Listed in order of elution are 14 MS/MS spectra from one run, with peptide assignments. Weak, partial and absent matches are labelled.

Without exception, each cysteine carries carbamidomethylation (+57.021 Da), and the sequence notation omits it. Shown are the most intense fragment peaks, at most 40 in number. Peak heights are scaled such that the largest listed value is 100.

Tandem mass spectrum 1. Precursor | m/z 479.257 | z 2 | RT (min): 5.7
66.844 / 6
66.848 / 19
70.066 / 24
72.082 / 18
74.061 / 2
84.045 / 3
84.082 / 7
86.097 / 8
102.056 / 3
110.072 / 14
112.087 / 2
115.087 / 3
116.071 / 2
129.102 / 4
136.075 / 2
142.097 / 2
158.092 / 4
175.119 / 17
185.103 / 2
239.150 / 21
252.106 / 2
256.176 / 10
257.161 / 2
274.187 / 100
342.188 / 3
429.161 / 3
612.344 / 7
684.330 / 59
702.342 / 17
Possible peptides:
1) VRPSEDVR 85%
Formula: C39H68N14O14
Order not shown by the fragments: V1-R2, P3-D6
Interpreted peaks: 274.19 y2, 684.33 b6, 70.07 imm(P), 239.15 b2-NH3, 72.08 imm(V), 175.12 y1, 702.34 y6, 256.18 b2, 158.09 y1-NH3, 429.16 int. PSED, 84.05 imm(E-H2O), 102.06 imm(E), 257.16 y2-NH3, 112.09 imm(R-NH3)

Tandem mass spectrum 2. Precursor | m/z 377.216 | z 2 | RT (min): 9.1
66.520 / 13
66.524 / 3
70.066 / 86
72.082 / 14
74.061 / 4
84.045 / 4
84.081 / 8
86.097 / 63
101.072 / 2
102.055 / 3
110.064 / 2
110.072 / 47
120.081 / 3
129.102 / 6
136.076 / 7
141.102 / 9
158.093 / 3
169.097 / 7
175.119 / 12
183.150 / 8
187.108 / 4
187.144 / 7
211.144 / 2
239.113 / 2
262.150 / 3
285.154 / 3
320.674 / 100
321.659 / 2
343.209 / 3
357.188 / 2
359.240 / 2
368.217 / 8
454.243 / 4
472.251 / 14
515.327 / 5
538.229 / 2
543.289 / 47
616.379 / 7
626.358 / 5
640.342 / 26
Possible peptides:
1) APLEPAR 90%
Formula: C33H56N10O10
Order not shown by the fragments: A1-P2, P5-A6
Interpreted peaks: 70.07 imm(P), 86.10 imm(L/I), 472.25 y4, 175.12 y1, 141.10 a2, 368.22 prec-H2O^2, 169.10 b2, 84.05 imm(E-H2O), 454.24 y4-H2O, 102.06 imm(E), 343.21 y3, 158.09 y1-NH3

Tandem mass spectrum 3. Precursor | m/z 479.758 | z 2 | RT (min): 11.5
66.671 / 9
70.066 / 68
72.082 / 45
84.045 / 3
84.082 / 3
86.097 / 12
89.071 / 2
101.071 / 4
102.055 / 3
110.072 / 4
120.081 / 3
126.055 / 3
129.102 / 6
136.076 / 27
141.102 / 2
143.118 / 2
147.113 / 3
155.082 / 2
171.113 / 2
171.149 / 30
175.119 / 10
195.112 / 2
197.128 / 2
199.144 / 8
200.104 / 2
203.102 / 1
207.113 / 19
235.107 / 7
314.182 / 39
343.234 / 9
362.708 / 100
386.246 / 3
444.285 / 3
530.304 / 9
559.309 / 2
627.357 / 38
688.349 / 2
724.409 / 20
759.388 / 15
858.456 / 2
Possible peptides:
1) EAREQLGR 55%
2) YAPPGQAVR 15%
Another sequence also explains some of the peaks.
Interpreted peaks for the leading candidate: 86.10 imm(L/I), 175.12 y1, 235.11 b4-NH3^2, 101.07 imm(Q), 102.06 a1, 84.05 imm(E-H2O)

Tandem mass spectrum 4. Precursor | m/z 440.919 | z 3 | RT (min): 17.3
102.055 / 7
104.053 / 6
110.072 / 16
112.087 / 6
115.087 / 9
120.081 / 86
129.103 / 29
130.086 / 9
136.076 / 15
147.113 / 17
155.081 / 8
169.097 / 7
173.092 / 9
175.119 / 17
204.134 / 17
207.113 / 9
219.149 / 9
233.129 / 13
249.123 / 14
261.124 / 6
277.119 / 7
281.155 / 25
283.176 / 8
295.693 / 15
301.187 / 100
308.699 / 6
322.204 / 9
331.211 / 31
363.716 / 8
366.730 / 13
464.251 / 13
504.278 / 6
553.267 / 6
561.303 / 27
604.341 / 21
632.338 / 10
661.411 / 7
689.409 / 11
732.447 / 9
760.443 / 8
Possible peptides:
1) RKVSFAAPYPGK 99%
Formula: C62H97N17O15
Order not shown by the fragments: R1-A6
Interpreted peaks: 301.19 y3, 120.08 imm(F), 129.10 y1-H2O, 561.30 y5, 281.16 y5^2, 147.11 y1, 204.13 y2, 136.08 imm(Y), 233.13 int. PY-CO, 464.25 y4, 689.41 b6, 632.34 y6, 732.45 a7, 130.09 y1-NH3, 155.08 int. PG, 283.18 y3-H2O, 760.44 b7, 661.41 a6, 169.10 int. AP, 261.12 int. PY, 112.09 imm(R-NH3)

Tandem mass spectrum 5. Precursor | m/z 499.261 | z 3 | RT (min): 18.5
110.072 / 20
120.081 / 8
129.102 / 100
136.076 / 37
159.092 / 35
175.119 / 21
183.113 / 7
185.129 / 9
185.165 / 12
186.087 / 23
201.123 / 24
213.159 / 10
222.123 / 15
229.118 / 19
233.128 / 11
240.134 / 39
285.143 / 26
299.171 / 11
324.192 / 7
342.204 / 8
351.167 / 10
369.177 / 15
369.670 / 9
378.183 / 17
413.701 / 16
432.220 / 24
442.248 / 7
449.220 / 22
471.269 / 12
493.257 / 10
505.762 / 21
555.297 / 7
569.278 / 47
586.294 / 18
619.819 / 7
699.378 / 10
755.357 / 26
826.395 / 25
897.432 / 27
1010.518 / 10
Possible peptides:
1) EKEVLAAWHQER 99%
Formula: C66H102N20O20
Order not shown by the fragments: E1-K2, Q10-E11
Interpreted peaks: 569.28 y4, 240.13 b2-H2O, 159.09 imm(W), 897.43 y7, 755.36 y5, 285.14 y4^2, 826.40 y6, 432.22 y3, 201.12 int. EV-CO, 449.22 y7^2, 505.76 y8^2, 175.12 y1, 110.07 imm(H), 229.12 int. EV, 378.18 y5^2, 413.70 y6^2, 369.18 b3-H2O, 185.17 int. VL-CO, 493.26 prec-H2O^3, 213.16 int. VL, 1010.52 y8, 369.67 y5-NH3^2, 185.13 int. LA, 342.20 int. EVL, 555.30 y9^2, 324.19 int. EVL-H2O, 619.82 y10^2, 442.25 int. LAAW

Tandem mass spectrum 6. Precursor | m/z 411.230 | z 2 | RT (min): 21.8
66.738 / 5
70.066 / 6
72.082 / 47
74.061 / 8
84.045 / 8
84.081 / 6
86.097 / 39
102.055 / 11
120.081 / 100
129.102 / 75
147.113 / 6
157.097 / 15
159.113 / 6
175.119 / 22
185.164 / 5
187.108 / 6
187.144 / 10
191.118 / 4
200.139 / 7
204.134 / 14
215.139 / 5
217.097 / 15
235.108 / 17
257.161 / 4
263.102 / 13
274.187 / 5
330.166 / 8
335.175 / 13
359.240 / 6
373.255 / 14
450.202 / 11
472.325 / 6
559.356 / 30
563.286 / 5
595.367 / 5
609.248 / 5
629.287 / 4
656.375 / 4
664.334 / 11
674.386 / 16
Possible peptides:
1) FDSVVVR 99%
Formula: C37H60N10O11
Order not shown by the fragments: none
Interpreted peaks: 120.08 imm(F), 72.08 imm(V), 559.36 y5, 175.12 y1, 235.11 a2, 674.39 y6, 373.26 y3, 263.10 b2, 159.11 int. SV-CO, 187.11 int. SV, 472.33 y4, 274.19 y2, 656.38 y6-H2O, 257.16 y2-NH3
Probably co-isolated: GVTLDMGK/2 at m/z 410.72, with 147.11 y1, 157.10 b2, 204.13 y2, 335.18 y3, 450.20 y4, 563.29 y5, 664.33 y6

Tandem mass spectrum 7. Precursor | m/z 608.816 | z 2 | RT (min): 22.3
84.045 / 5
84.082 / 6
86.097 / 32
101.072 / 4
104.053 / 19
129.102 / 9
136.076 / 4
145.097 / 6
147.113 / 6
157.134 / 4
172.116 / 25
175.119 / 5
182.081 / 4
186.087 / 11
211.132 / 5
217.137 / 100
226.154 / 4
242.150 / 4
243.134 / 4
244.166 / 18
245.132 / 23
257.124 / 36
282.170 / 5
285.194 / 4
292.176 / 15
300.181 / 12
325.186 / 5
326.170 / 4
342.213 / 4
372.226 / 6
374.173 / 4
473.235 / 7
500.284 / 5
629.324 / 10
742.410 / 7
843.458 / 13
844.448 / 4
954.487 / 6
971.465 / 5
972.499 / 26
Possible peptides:
1) MIETIEQGAPK 99%
Formula: C52H89N13O18S
Order not shown by the fragments: M1-I2, G8-A9
Interpreted peaks: 217.14 a2, 257.12 int. QGA, 86.10 imm(L/I), 972.50 y9, 245.13 b2, 104.05 imm(M), 244.17 y2, 843.46 y8, 186.09 int. QG, 629.32 y6, 129.10 y1-H2O, 742.41 y7, 84.08 imm(K-NH3), 147.11 y1, 954.49 y9-H2O, 372.23 y4, 84.05 imm(E-H2O), 500.28 y5, 243.13 int. IE, 226.15 y2-H2O, 101.07 imm(Q), 374.17 b3

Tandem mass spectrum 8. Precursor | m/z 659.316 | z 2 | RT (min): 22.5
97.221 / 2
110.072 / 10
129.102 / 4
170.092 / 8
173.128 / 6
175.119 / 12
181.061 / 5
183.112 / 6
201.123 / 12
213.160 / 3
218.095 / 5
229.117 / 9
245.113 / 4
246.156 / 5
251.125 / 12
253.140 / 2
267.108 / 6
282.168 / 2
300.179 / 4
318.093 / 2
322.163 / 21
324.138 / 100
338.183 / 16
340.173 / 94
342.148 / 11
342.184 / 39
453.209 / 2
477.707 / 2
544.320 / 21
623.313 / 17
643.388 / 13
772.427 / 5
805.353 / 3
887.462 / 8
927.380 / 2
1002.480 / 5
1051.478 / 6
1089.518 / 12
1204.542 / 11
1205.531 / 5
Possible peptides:
1) IDSDDEVGQLAR 99%
Formula: C53H88N16O23
Order not shown by the fragments: G8-L10
Interpreted peaks: 544.32 y5, 643.39 y6, 201.12 a2, 175.12 y1, 1089.52 y10, 1204.54 y11, 229.12 b2, 887.46 y8, 772.43 y7, 246.16 y2, 1002.48 y9, 318.09 int. DSD

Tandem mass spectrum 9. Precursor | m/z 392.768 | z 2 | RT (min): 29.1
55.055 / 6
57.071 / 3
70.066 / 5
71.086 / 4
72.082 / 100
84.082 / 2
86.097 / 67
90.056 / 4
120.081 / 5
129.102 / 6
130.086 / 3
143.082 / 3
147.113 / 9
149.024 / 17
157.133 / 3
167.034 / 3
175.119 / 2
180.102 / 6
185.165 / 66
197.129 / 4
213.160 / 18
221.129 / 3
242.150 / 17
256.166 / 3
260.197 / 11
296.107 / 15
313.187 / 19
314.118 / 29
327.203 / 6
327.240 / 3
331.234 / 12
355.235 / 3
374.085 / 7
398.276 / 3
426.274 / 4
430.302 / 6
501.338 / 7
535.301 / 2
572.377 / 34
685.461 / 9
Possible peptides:
1) VLAAVALK 99%
Formula: C37H69N9O9
Order not shown by the fragments: none
Interpreted peaks: 72.08 imm(V), 86.10 imm(L/I), 185.17 a2, 572.38 y6, 313.19 int. AAVA, 213.16 b2, 242.15 int. AAV, 331.23 y3, 260.20 y2, 685.46 y7, 147.11 y1, 501.34 y5, 129.10 y1-H2O, 430.30 y4, 355.24 b4, 130.09 y1-NH3, 256.17 int. LAA, 143.08 int. AA, 327.24 a4, 84.08 imm(K-NH3)

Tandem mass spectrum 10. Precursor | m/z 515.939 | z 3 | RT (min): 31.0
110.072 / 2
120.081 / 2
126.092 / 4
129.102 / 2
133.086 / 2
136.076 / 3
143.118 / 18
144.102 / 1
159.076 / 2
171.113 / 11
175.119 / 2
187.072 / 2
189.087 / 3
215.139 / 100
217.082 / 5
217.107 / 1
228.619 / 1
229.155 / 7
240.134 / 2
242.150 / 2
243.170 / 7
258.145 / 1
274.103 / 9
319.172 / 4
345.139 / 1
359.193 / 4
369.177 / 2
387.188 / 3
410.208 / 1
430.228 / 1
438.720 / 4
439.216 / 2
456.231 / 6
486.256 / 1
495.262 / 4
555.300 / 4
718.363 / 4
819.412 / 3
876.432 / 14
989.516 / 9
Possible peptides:
1) VASEGIIGTYVHSGR 99%
Formula: C67H108N20O22
Order not shown by the fragments: V1-A2, G5-I6, S13-G14
Interpreted peaks: 143.12 a2, 876.43 y8, 171.11 b2, 274.10 int. SEG, 989.52 y9, 456.23 y4, 495.26 y9^2, 359.19 a4, 438.72 y8^2, 319.17 y3, 718.36 y6, 555.30 y5, 136.08 imm(Y), 387.19 b4, 819.41 y7, 110.07 imm(H), 369.18 b4-H2O, 175.12 y1, 240.13 b3-H2O, 228.62 y4^2, 430.23 y12^3, 410.21 y7^2, 486.26 y9-H2O^2, 258.15 b3, 345.14 int. ASEG

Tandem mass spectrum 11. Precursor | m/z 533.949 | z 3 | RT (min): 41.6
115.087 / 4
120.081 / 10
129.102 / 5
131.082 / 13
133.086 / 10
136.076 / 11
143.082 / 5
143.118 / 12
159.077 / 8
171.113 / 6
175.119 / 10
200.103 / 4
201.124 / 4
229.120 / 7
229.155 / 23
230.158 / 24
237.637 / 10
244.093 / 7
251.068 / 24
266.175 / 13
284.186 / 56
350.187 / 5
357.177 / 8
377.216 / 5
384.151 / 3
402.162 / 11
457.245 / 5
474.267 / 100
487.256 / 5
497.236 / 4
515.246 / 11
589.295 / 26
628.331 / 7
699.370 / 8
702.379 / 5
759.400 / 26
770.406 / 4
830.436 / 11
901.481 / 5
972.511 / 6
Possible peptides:
1) SAQDIIAAAGIDPTTR 99%
Formula: C67H114N20O25
Order not shown by the fragments: S1-A2, Q3-D4
Interpreted peaks: 474.27 y4, 589.30 y5, 759.40 y7, 131.08 a2, 143.12 int. GI-CO, 515.25 b5, 402.16 b4, 830.44 y8, 175.12 y1, 237.64 y4^2, 159.08 b2, 357.18 int. QDI, 699.37 b7, 244.09 int. QD, 229.12 int. DI, 628.33 b6, 171.11 int. GI, 972.51 y10, 377.22 y3, 143.08 int. AA, 901.48 y9, 702.38 y6, 457.25 y4-NH3, 497.24 b5-H2O, 201.12 int. DI-CO, 770.41 b8, 200.10 int. AQ, 115.09 int. AA-CO, 384.15 b4-H2O

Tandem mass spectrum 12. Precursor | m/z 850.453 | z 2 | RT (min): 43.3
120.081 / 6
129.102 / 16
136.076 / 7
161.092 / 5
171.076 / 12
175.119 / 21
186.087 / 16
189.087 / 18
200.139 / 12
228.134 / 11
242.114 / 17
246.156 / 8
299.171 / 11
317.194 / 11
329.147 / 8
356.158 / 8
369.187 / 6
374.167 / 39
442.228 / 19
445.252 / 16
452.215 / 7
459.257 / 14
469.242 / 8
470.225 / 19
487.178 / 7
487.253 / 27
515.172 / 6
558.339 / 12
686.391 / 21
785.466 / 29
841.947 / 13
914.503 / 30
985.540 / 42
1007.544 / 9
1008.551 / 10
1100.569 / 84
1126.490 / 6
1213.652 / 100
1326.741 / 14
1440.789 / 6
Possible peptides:
1) STANILDAEVQIQAAR 99%
Formula: C71H122N22O26
Order not shown by the fragments: S1-T2
Interpreted peaks: 1213.65 y11, 1100.57 y10, 985.54 y9, 374.17 b4, 914.50 y8, 785.47 y7, 487.25 b5, 686.39 y6, 175.12 y1, 470.23 b5-NH3, 189.09 b2, 242.11 b3-H2O, 445.25 y4, 186.09 int. AN, 459.26 a5, 1326.74 y12, 841.95 prec-NH3^2, 171.08 b2-H2O, 200.14 int. NI-CO, 558.34 y5, 299.17 int. ANI, 317.19 y3, 228.13 int. NI, 246.16 y2, 356.16 b4-H2O, 469.24 b5-H2O, 1440.79 y13, 161.09 a2

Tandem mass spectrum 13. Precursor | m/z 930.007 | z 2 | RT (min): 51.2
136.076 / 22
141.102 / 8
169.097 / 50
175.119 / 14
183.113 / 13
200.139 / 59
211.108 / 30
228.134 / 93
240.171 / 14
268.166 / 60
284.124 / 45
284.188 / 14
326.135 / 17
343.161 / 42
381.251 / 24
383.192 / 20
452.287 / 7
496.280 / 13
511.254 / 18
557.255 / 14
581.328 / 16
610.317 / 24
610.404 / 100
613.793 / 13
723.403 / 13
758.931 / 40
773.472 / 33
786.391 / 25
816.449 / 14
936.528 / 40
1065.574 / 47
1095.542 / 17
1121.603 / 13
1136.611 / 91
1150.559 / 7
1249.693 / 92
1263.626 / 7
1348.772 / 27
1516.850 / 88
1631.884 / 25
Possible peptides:
1) NLDPAVLAEYYPPLRK 99%
Formula: C87H135N21O24
Order not shown by the fragments: N1-L2, P4-A5, P12-K16
Interpreted peaks: 610.40 y5, 228.13 b2, 1249.69 y10, 1136.61 y9, 1516.85 y13, 268.17 int. PAV, 200.14 a2, 169.10 int. PA, 1065.57 y8, 284.12 int. DPA, 343.16 b3, 936.53 y7, 758.93 y13^2, 773.47 y6, 211.11 b2-NH3, 1348.77 y11, 1631.88 y14, 381.25 int. PAVL, 610.32 b6, 136.08 imm(Y), 383.19 int. DPAV, 511.25 b5, 326.14 b3-NH3, 581.33 int. PAVLAE, 816.45 y14^2, 723.40 b7, 141.10 int. PA-CO, 452.29 int. PAVLA

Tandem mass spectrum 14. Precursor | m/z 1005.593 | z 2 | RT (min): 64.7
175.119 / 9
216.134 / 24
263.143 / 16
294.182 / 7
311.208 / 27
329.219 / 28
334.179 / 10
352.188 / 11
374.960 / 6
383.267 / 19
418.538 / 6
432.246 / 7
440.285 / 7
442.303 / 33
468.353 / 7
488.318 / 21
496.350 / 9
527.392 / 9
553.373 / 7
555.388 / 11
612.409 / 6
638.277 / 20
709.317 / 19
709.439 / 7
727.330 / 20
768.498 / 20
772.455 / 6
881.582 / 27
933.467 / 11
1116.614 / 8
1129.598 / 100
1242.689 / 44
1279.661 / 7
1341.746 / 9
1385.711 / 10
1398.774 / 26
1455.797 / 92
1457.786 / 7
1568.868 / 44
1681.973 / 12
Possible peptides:
1) SKLLLGGVLPVGWSDVTLR 99%
Formula: C93H156N24O25
Order not shown by the fragments: S1-K2, P10-D15, V16-L18
Interpreted peaks: 1129.60 y10, 1455.80 y14, 1568.87 y15, 1242.69 y11, 442.30 b4, 329.22 b3, 311.21 b3-H2O, 881.58 b9, 1398.77 y13, 216.13 b2, 488.32 y4, 768.50 b8, 1681.97 y16, 555.39 b5, 527.39 a5, 175.12 y1, 1341.75 y12, 468.35 int. KLLL, 612.41 b6

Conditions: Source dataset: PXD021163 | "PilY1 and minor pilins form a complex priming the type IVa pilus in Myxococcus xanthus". The sample comes from Myxococcus xanthus DK 1622. Sample details: strain: DK1622 derivative. The peptides result from digestion with trypsin. Instrument: Q Exactive.